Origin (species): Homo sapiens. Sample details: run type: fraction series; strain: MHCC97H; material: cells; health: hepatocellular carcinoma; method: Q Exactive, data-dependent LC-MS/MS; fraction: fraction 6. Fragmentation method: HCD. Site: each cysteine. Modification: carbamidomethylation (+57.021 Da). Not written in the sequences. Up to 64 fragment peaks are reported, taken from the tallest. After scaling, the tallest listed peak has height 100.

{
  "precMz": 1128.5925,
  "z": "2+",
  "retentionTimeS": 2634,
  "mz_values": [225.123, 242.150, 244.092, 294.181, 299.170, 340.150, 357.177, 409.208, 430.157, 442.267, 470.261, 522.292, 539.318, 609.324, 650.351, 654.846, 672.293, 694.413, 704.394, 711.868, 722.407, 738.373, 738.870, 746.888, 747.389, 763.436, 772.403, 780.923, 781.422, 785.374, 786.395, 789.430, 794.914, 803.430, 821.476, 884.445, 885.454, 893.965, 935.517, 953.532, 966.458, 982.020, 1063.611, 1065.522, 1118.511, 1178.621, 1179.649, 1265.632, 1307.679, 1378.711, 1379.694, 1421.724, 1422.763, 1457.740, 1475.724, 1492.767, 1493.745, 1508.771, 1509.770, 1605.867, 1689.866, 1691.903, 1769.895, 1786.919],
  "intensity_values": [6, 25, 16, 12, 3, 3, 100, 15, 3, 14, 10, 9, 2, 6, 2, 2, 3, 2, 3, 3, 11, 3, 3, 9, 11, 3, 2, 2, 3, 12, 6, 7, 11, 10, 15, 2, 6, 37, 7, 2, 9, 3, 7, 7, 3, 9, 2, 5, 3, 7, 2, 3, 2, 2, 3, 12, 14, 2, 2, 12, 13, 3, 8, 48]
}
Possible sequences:
1. IQDLPPVDLSLVNKDENAIY | 99%
Modified residues: none; Formula: C101H162N24O34; Monoisotopic mass: 2255.1685 Da; Intensity explained: 66%; Backbone bonds with an ion: 9 of 19; Source protein: Kynureninase (KYNU, Q16719); Residues: 51-70; Neutral mass: 2255.170 Da
Labelled peaks: {"357.177": "b3", "1786.919": "y16", "893.965": "y16++", "242.150": "b2", "244.092": "int. QD", "409.208": "int. PPVD", "442.267": "a4", "1493.745": "y13", "1689.866": "y15", "294.181": "int. PPV", "470.261": "b4", "522.292": "int. PPVDL", "966.458": "y8", "1769.895": "y16-NH3", "1378.711": "y12", "1065.522": "y9", "609.324": "int. PPVDLS", "885.454": "y16-NH3++", "225.123": "b2-NH3", "1265.632": "y11", "340.150": "b3-NH3", "738.870": "y13-NH3++", "430.157": "int. DENA", "763.436": "b7", "1475.724": "y13-H2O", "299.170": "int. NAI", "738.373": "y13-H2O++"}